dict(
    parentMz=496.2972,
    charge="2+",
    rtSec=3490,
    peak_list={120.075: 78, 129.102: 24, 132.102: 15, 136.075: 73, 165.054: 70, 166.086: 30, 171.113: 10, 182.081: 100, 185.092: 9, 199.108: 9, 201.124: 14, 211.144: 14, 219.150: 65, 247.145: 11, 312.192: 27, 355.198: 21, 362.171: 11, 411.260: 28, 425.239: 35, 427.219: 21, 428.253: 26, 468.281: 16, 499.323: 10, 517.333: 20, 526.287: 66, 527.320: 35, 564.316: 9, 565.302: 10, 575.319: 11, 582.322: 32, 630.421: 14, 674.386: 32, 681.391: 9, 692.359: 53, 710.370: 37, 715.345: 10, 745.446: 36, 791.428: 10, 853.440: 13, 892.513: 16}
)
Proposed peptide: VFDIKAVSI [very high]
PTMs: none; Calculated mass: 990.5750 Da; Precursor mass error: +4.9 ppm; Explained intensity: 24%; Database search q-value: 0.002; Protein: Receptor-type tyrosine-protein phosphatase eta (PTPRJ, Q12913); Residues: 122-130; Protein's organism: Homo sapiens
Matched peaks: 132.10 y1, 201.12 y2-H2O, 219.15 a2, 247.15 b2, 362.17 b3, 428.25 int DIKA, 499.32 y5-H2O, 517.33 y5, 630.42 y6, 674.39 b6, 745.45 y7, 892.51 y8

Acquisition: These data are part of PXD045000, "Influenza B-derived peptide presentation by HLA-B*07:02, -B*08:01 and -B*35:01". Source species: Homo sapiens. Recorded for this sample: strain: C1R.B*35:01; material: B-lymphoblastoid cells; genotype: transfected with HLA-B*35:01; treatment: uninfected; extract: HLA class I peptides immunopurified with W6/32 antibody; fraction: pool 7. No protease step here; the peptides were measured undigested. The mass spectrometer used for acquisition was Q Exactive.